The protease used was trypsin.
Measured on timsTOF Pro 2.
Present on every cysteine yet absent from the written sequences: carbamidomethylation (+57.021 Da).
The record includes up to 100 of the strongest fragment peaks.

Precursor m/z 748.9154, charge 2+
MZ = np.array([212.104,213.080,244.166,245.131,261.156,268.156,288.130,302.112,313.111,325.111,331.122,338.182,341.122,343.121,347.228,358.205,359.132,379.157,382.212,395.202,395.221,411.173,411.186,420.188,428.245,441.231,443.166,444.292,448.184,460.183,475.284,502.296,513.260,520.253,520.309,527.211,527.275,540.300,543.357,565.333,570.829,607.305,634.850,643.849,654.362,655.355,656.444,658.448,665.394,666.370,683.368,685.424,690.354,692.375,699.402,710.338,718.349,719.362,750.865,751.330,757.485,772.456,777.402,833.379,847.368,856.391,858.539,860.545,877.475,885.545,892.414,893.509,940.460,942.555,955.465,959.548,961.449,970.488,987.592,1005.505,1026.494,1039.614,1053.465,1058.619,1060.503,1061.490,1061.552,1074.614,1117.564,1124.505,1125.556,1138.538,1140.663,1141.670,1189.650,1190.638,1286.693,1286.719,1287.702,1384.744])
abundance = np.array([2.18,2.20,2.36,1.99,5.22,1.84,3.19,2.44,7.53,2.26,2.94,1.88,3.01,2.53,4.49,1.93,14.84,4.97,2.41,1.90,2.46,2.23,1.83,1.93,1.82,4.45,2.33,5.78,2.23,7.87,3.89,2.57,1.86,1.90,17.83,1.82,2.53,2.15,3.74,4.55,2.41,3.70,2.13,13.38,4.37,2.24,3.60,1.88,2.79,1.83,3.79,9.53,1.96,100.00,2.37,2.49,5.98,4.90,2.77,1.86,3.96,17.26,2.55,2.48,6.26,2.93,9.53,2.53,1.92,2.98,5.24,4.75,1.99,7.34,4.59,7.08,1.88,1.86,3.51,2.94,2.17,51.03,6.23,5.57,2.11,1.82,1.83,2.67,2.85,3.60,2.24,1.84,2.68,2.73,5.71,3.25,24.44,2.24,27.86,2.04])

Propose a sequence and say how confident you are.
IPPDSETTLVLVGR
P(correct): 99%

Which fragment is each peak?
692.38 y13 2+, 1287.70 y12 isotope, 1286.69 y12, 643.85 y12 2+, 858.54 y8, 444.29 y4, 1189.65 y11, 757.49 y7, 683.37 y13-H2O 2+, 543.36 y5, 656.44 y6, 1074.61 y10, 634.85 y12-H2O 2+
Probably co-isolated: GDWTPGLSPIQTVK [z=2] - 347.23 y3, 359.13 b3, 460.18 b4, 475.28 y4, 685.42 y6, 772.46 y7, 885.55 y8, 942.56 y9, 1039.61 y10, 1140.66 y11